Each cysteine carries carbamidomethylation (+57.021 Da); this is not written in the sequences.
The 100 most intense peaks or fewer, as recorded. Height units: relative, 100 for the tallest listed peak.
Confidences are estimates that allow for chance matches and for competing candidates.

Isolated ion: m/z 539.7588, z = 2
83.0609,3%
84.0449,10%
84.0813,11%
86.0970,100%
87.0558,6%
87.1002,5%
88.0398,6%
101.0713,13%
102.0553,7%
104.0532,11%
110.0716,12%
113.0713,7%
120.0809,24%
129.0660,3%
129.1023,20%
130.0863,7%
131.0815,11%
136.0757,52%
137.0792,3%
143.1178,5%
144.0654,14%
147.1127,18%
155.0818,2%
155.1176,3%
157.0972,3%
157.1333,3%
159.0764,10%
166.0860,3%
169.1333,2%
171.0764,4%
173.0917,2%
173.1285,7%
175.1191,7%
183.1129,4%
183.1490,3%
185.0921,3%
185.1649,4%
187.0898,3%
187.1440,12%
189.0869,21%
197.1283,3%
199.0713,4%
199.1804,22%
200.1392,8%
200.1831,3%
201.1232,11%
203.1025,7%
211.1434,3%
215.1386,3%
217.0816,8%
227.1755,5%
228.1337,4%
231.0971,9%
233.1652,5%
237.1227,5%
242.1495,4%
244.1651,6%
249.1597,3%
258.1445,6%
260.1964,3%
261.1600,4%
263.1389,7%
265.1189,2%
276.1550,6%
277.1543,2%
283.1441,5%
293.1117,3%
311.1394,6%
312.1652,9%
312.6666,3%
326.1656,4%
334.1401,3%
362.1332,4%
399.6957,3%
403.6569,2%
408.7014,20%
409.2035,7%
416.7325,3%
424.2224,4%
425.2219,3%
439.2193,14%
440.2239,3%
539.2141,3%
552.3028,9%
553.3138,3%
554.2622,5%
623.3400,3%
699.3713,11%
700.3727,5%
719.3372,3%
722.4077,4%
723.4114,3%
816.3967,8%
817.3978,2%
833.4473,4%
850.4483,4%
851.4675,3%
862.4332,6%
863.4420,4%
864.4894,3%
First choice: DTYFIYEK, almost certain
Chemical formula: C52H71N9O16 | Calculated monoisotopic mass: 1077.5019 Da | Intensity explained: 48% | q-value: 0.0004 | Protein: 26S protease regulatory subunit 6A (GL50803_004365, A8BN33) | Position in protein: 195-202 | Taxon: Giardia intestinalis
Identified fragments: 147.1127 = y1 | 276.1550 = y2 | 439.2193 = y3 | 552.3028 = y4 | 699.3713 = y5 | 862.4332 = y6 | 217.0816 = b2 | 129.1023 = y1-H2O | 130.0863 = y1-NH3 | 258.1445 = y2-H2O | 199.0713 = b2-H2O | 362.1332 = b3-H2O | 88.0398 = a1 | 189.0869 = a2 | 424.2224 = internal-YFI | 84.0449 = immonium E-H2O | 84.0813 = immonium K-NH3 | 86.0970 = immonium L/I | 102.0553 = immonium E | 120.0809 = immonium F | 136.0757 = immonium Y | 87.1002 = immonium L/I iso1 | 137.0792 = immonium Y iso1 | 440.2239 = y3 iso1 | 700.3727 = y5 iso1 | 863.4420 = y6 iso1

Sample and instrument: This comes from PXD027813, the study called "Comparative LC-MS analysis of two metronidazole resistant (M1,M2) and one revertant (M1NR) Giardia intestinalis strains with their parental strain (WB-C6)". Biological source: Giardia lamblia ATCC 50803. Sample details: material: trophozoite cells; medium: TYI-S-33; strain: WB-C6; genotype: parental, metronidazole sensitive. Proteins were proteolysed with trypsin. Acquisition: HCD on Q Exactive Plus.